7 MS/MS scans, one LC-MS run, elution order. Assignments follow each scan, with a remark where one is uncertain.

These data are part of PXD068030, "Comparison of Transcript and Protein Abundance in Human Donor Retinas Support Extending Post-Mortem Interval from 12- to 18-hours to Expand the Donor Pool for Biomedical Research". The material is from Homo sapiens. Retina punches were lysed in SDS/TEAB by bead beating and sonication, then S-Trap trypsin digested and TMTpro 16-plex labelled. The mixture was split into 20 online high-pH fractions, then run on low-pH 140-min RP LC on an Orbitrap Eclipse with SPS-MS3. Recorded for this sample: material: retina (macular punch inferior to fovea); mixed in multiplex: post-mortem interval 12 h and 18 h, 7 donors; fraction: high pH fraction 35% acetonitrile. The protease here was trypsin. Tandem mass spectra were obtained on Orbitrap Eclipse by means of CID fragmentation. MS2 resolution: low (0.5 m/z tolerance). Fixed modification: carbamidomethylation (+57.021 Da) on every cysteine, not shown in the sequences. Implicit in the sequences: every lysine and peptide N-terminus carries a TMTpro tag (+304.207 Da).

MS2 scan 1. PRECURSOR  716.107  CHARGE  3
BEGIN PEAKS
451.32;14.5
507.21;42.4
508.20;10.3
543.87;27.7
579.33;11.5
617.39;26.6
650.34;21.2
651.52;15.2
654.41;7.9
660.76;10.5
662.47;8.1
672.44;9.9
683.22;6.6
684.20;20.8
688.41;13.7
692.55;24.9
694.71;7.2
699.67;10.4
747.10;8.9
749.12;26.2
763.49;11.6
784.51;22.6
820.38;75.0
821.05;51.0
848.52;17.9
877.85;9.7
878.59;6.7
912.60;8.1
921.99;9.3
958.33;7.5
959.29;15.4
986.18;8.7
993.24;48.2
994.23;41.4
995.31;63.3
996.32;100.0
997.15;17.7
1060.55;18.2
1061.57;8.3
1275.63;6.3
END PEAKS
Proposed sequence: SN(deam)FKPSLLAQK (very strong, 98%)
Molecular formula: C80[13C]21H167N17[15N]6O26 | Cleavages seen: 8 of 10 | Protein's organism: Homo sapiens | Precursor neutral mass: 2145.299 Da
Fragment annotation:
BEGIN PEAKS
451.32;14.5 = y1
507.21;42.4 = b2
508.20;10.3 = b2 13C
543.87;27.7 = b4^2
579.33;11.5 = y2
617.39;26.6 = none
650.34;21.2 = y3
651.52;15.2 = none
654.41;7.9 = b3
660.76;10.5 = none
662.47;8.1 = none
672.44;9.9 = none
683.22;6.6 = b7-H2O^2
684.20;20.8 = none
688.41;13.7 = none
692.55;24.9 = b7^2
694.71;7.2 = none
699.67;10.4 = none
747.10;8.9 = y8^2
749.12;26.2 = b8^2
763.49;11.6 = y4
784.51;22.6 = b9^2
820.38;75.0 = y9^2
821.05;51.0 = none
848.52;17.9 = b10^2
877.85;9.7 = y10^2
878.59;6.7 = none
912.60;8.1 = none
921.99;9.3 = none
958.33;7.5 = none
959.29;15.4 = none
986.18;8.7 = none
993.24;48.2 = none
994.23;41.4 = none
995.31;63.3 = none
996.32;100.0 = none
997.15;17.7 = none
1060.55;18.2 = y7
1061.57;8.3 = y7 13C
1275.63;6.3 = none
END PEAKS

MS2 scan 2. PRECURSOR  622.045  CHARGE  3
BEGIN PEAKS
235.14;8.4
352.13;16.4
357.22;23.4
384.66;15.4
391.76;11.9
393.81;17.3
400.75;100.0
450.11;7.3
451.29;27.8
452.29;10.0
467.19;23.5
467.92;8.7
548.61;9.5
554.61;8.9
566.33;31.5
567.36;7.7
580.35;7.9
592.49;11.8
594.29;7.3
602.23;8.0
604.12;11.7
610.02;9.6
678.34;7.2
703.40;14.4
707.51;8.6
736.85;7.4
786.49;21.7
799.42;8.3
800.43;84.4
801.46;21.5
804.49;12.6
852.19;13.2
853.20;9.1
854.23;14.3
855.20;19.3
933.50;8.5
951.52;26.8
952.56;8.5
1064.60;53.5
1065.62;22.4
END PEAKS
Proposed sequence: IALTTFIPHDK (very strong, 99%)
Molecular formula: C75[13C]14H144N16[15N]4O22 | Cleavages seen: 6 of 10 | Protein's organism: Homo sapiens | Precursor neutral mass: 1863.113 Da
Fragment annotation:
BEGIN PEAKS
235.14;8.4 = none
352.13;16.4 = y3^2 or b4^2
357.22;23.4 = none
384.66;15.4 = none
391.76;11.9 = none
393.81;17.3 = b5-H2O^2
400.75;100.0 = y4^2
450.11;7.3 = none
451.29;27.8 = y1
452.29;10.0 = y1 13C
467.19;23.5 = none
467.92;8.7 = none
548.61;9.5 = none
554.61;8.9 = none
566.33;31.5 = y2
567.36;7.7 = y2 13C
580.35;7.9 = none
592.49;11.8 = none
594.29;7.3 = none
602.23;8.0 = b3
604.12;11.7 = none
610.02;9.6 = none
678.34;7.2 = none
703.40;14.4 = y3 or b4
707.51;8.6 = b10^2
736.85;7.4 = none
786.49;21.7 = b5-H2O
799.42;8.3 = none
800.43;84.4 = y4
801.46;21.5 = y4 13C
804.49;12.6 = b5
852.19;13.2 = none
853.20;9.1 = none
854.23;14.3 = none
855.20;19.3 = none
933.50;8.5 = b6-H2O
951.52;26.8 = b6
952.56;8.5 = b6 13C
1064.60;53.5 = b7
1065.62;22.4 = b7 13C
END PEAKS

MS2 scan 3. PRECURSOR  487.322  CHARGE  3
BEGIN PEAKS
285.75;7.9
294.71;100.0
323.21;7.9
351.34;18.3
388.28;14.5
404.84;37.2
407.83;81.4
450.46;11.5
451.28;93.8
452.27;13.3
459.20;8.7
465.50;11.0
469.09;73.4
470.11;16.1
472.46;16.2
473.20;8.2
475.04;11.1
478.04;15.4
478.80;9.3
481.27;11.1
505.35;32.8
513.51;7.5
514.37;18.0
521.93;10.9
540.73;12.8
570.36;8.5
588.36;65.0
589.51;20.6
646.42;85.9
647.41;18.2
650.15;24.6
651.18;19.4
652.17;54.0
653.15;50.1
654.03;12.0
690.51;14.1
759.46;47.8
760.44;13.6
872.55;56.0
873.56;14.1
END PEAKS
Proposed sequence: LLDILHK (strong, 85%); or something unlisted (very weak, 15%)
Molecular formula: C56[13C]14H120N12[15N]4O16 | Cleavages seen: 6 of 6 | Precursor neutral mass: 1458.944 Da
Fragment annotation:
BEGIN PEAKS
285.75;7.9 = y2-H2O^2
294.71;100.0 = y2^2
323.21;7.9 = none
351.34;18.3 = y3^2
388.28;14.5 = none
404.84;37.2 = none
407.83;81.4 = y4^2
450.46;11.5 = none
451.28;93.8 = y1
452.27;13.3 = y1 13C
459.20;8.7 = none
465.50;11.0 = y5^2
469.09;73.4 = none
470.11;16.1 = none
472.46;16.2 = none
473.20;8.2 = none
475.04;11.1 = none
478.04;15.4 = none
478.80;9.3 = none
481.27;11.1 = prec-H2O^3
505.35;32.8 = b6^2
513.51;7.5 = none
514.37;18.0 = none
521.93;10.9 = y6^2
540.73;12.8 = none
570.36;8.5 = y2-H2O
588.36;65.0 = y2
589.51;20.6 = y2 13C
646.42;85.9 = b3
647.41;18.2 = b3 13C
650.15;24.6 = none
651.18;19.4 = none
652.17;54.0 = none
653.15;50.1 = none
654.03;12.0 = none
690.51;14.1 = none
759.46;47.8 = b4
760.44;13.6 = b4 13C
872.55;56.0 = b5
873.56;14.1 = b5 13C
END PEAKS

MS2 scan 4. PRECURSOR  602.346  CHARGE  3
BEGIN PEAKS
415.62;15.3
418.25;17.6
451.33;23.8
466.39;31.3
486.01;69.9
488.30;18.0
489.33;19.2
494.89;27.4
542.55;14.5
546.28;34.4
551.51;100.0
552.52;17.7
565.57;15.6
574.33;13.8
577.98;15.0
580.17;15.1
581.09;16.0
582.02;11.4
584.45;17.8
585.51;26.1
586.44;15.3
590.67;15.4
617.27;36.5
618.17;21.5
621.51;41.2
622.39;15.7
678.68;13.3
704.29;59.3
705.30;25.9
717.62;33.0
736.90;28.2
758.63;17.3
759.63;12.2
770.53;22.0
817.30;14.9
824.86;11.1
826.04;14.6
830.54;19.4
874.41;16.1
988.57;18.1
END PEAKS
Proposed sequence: WLLLTGISAQQN(deam)R (moderate, 70%); or WLLLTGISAQQ(deam)NR (very weak, 20%)
Protein's organism: Homo sapiens | Precursor neutral mass: 1804.016 Da
Fragment annotation, assuming the first:
BEGIN PEAKS
415.62;15.3 = none
418.25;17.6 = y3
451.33;23.8 = none
466.39;31.3 = b5^2
486.01;69.9 = b6-H2O^2
488.30;18.0 = y9^2
489.33;19.2 = none
494.89;27.4 = b6^2
542.55;14.5 = b7-H2O^2
546.28;34.4 = y4
551.51;100.0 = b7^2
552.52;17.7 = none
565.57;15.6 = none
574.33;13.8 = none
577.98;15.0 = none
580.17;15.1 = none
581.09;16.0 = none
582.02;11.4 = none
584.45;17.8 = none
585.51;26.1 = none
586.44;15.3 = none
590.67;15.4 = none
617.27;36.5 = y5
618.17;21.5 = none
621.51;41.2 = b9-H2O^2
622.39;15.7 = none
678.68;13.3 = none
704.29;59.3 = y6
705.30;25.9 = y6 13C
717.62;33.0 = none
736.90;28.2 = none
758.63;17.3 = b11^2
759.63;12.2 = none
770.53;22.0 = none
817.30;14.9 = none
824.86;11.1 = none
826.04;14.6 = none
830.54;19.4 = b4
874.41;16.1 = y8
988.57;18.1 = b6
END PEAKS

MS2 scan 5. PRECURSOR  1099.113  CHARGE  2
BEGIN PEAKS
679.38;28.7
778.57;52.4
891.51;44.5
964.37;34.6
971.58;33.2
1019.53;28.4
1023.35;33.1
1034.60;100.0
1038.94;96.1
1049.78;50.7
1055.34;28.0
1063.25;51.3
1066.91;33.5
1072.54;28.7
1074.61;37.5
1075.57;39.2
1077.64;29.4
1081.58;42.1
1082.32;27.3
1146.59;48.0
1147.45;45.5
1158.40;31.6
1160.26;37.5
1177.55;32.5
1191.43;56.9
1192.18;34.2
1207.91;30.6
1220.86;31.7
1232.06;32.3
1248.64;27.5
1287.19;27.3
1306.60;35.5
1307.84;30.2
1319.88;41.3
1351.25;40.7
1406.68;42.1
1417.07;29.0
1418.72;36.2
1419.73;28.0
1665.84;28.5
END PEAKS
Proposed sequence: NIFVLQQNLTNITMSR selected as M+1 (moderate, 80%); or something unlisted (very weak, 20%)
Precursor neutral mass: 2196.211 Da (M+1 peak)
Fragment annotation:
BEGIN PEAKS
679.38;28.7 = b3
778.57;52.4 = b4
891.51;44.5 = b5
964.37;34.6 = none
971.58;33.2 = none
1019.53;28.4 = b6
1023.35;33.1 = none
1034.60;100.0 = none
1038.94;96.1 = none
1049.78;50.7 = y9
1055.34;28.0 = none
1063.25;51.3 = none
1066.91;33.5 = none
1072.54;28.7 = none
1074.61;37.5 = none
1075.57;39.2 = none
1077.64;29.4 = none
1081.58;42.1 = none
1082.32;27.3 = none
1146.59;48.0 = none
1147.45;45.5 = none
1158.40;31.6 = none
1160.26;37.5 = none
1177.55;32.5 = y10
1191.43;56.9 = none
1192.18;34.2 = none
1207.91;30.6 = none
1220.86;31.7 = none
1232.06;32.3 = none
1248.64;27.5 = none
1287.19;27.3 = none
1306.60;35.5 = none
1307.84;30.2 = none
1319.88;41.3 = none
1351.25;40.7 = none
1406.68;42.1 = none
1417.07;29.0 = none
1418.72;36.2 = y12
1419.73;28.0 = y12 13C
1665.84;28.5 = none
END PEAKS

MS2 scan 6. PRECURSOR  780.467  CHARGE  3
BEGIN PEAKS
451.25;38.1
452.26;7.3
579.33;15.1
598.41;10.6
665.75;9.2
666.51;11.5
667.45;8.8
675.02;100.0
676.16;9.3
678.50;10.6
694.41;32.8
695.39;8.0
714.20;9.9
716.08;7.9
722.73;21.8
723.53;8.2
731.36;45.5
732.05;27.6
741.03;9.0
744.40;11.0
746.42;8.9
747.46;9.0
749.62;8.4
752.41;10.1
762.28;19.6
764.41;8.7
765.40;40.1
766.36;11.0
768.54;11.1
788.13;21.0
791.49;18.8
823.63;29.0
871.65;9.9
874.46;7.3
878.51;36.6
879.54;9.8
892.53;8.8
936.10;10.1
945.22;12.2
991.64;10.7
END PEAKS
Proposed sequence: IFLLTNN(deam)NLLLADQK (weak, 40%); or IFLLTNNN(deam)LLLADQK (very weak, 35%); or IFLLTN(deam)NNLLLADQK (very weak, 20%)
Protein's organism: Homo sapiens | Precursor neutral mass: 2338.379 Da
Fragment annotation, assuming the first:
BEGIN PEAKS
451.25;38.1 = y1
452.26;7.3 = y1 13C
579.33;15.1 = y2
598.41;10.6 = none
665.75;9.2 = none
666.51;11.5 = none
667.45;8.8 = none
675.02;100.0 = b9^2
676.16;9.3 = none
678.50;10.6 = b3
694.41;32.8 = y3
695.39;8.0 = y3 13C
714.20;9.9 = none
716.08;7.9 = y10-NH3^2
722.73;21.8 = none
723.53;8.2 = none
731.36;45.5 = b10^2
732.05;27.6 = none
741.03;9.0 = none
744.40;11.0 = none
746.42;8.9 = none
747.46;9.0 = none
749.62;8.4 = none
752.41;10.1 = none
762.28;19.6 = none
764.41;8.7 = none
765.40;40.1 = y4
766.36;11.0 = y4 13C
768.54;11.1 = none
788.13;21.0 = b11^2
791.49;18.8 = b4
823.63;29.0 = b12^2
871.65;9.9 = none
874.46;7.3 = b5-H2O
878.51;36.6 = y5
879.54;9.8 = y5 13C
892.53;8.8 = b5
936.10;10.1 = b14-H2O^2
945.22;12.2 = b14^2
991.64;10.7 = y6
END PEAKS

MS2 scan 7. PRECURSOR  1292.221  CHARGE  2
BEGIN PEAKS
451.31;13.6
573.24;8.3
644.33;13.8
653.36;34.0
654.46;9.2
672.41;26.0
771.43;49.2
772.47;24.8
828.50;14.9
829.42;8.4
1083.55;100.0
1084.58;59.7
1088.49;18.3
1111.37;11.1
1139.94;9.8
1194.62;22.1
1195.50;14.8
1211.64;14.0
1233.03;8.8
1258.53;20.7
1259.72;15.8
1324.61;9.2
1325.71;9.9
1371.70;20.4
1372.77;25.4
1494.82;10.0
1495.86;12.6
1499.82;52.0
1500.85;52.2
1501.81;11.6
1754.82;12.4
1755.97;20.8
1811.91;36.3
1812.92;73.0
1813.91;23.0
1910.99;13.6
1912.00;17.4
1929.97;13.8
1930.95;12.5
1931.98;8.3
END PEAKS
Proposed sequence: GPNVVGPYGLLQPFADAMK selected as M+1 (very strong, 99%)
Molecular formula: C107[13C]14H190N24[15N]4O31S | Cleavages seen: 11 of 18 | Protein's organism: Homo sapiens | Precursor neutral mass: 2582.427 Da (M+1 peak)
Fragment annotation:
BEGIN PEAKS
451.31;13.6 = y1
573.24;8.3 = b3
644.33;13.8 = a4
653.36;34.0 = y3
654.46;9.2 = y3 13C
672.41;26.0 = b4
771.43;49.2 = b5
772.47;24.8 = b5 13C
828.50;14.9 = b6
829.42;8.4 = none
1083.55;100.0 = y7
1084.58;59.7 = y7 13C
1088.49;18.3 = b8
1111.37;11.1 = y18^2
1139.94;9.8 = none
1194.62;22.1 = y8-NH3
1195.50;14.8 = y8-NH3 13C
1211.64;14.0 = y8
1233.03;8.8 = none
1258.53;20.7 = b10
1259.72;15.8 = b10 13C
1324.61;9.2 = y9
1325.71;9.9 = none
1371.70;20.4 = b11
1372.77;25.4 = none
1494.82;10.0 = y11
1495.86;12.6 = none
1499.82;52.0 = b12
1500.85;52.2 = b12 13C
1501.81;11.6 = none
1754.82;12.4 = y13
1755.97;20.8 = none
1811.91;36.3 = y14
1812.92;73.0 = none
1813.91;23.0 = none
1910.99;13.6 = y15
1912.00;17.4 = b16-H2O
1929.97;13.8 = b16
1930.95;12.5 = b16 13C
1931.98;8.3 = none
END PEAKS